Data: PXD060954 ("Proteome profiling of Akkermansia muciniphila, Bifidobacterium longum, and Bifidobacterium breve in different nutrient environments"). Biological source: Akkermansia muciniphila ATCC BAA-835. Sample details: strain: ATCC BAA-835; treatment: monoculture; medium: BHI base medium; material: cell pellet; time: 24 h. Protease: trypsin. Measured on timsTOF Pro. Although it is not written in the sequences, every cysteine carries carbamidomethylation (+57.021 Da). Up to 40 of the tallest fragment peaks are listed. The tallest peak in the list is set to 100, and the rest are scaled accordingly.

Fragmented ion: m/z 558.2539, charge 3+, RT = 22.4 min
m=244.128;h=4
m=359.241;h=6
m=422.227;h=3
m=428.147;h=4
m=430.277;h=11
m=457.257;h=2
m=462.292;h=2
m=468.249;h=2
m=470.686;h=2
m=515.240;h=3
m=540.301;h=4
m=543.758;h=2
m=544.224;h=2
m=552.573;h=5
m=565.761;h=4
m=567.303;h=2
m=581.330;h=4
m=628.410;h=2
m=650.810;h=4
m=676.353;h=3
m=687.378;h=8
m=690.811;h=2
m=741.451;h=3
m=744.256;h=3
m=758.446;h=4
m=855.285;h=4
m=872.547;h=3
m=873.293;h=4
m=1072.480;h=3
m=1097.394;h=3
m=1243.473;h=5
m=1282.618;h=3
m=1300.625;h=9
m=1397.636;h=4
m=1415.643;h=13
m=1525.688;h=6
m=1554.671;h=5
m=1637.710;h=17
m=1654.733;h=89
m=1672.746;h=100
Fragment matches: 359.24 y3+, 430.28 y4+, 687.38 y6+, 565.76 y9++, 1300.63 y11+, 650.81 y11++, 1415.64 y12+, 515.24 y13+++, 873.29 b7+, 1243.47 b10+, 1282.62 y11-H2O+, 1397.64 y12-H2O+, 1525.69 y13-H2O+, 855.29 b7-H2O+, 1097.39 b9-H2O+, 552.57 precursor-NH3+++, 1672.75 precursor+
Peptide matches:
#1 EQDGLYEIEQALAR and a calcium ion in place of two protons (+37.947 Da), position not fixed by the fragments	90%
Source protein: Transcriptional regulator, TraR/DksA family (Amuc_0096, B2ULP7)
Location: 121-134
Taxon: Akkermansia muciniphila